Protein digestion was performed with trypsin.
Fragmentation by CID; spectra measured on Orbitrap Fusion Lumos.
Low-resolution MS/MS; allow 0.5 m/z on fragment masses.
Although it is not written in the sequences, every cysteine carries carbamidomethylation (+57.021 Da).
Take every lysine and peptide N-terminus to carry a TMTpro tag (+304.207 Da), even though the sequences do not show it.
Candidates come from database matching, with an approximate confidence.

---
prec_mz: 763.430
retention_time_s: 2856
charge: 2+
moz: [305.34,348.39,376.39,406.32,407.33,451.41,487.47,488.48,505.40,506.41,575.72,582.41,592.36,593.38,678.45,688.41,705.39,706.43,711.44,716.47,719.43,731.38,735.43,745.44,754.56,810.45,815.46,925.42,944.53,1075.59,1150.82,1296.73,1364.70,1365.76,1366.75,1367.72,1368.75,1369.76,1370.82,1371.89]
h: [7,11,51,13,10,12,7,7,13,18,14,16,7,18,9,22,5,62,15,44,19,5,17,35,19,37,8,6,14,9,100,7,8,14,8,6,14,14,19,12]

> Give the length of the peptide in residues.
8 amino acid residues.

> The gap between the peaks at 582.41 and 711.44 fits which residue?
The gap amounts to 129.03; the matching residue is glutamate (E) at residue mass 129.04.

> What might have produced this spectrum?
APQDVEMK (almost certain)

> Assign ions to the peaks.
a1 348.39, b1 376.39, y1 451.41, y7++ 575.72, y2 582.41, a4 688.41, y3 711.44, b4 716.47, p-H2O++ 754.56, y4 810.45, b5 815.46, y5 925.42, b6 944.53, b7 1075.59, y7 1150.82